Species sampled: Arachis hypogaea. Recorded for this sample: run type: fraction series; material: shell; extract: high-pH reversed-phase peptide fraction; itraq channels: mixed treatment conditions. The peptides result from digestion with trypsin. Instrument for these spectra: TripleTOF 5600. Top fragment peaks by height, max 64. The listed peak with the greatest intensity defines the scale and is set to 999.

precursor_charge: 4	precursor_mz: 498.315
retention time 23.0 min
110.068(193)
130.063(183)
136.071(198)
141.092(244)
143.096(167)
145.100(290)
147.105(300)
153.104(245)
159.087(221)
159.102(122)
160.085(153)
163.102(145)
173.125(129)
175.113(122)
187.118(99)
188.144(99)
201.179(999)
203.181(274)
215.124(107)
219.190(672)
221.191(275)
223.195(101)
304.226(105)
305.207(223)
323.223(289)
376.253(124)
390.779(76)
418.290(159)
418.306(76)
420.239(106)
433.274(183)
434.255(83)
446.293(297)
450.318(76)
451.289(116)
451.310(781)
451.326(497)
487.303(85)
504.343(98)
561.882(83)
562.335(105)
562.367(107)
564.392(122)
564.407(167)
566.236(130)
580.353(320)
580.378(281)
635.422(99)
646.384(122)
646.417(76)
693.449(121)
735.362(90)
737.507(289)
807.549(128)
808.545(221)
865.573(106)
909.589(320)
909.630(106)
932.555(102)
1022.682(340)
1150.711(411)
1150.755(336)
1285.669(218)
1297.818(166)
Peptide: (itraq8)-K(itraq8)ATLQFLEK(itraq8) (confident)
Monoisotopic mass: 1989.2391 Da; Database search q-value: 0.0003; Neutral mass: 1989.231 Da
Peak identities: 446.293 -> b3-H2O++, 451.326 -> y1, 580.353 -> y2, 693.449 -> y3, 737.507 -> b1, 808.545 -> b2, 909.589 -> b3, 1022.682 -> b4, 1150.755 -> b5, 1297.818 -> b6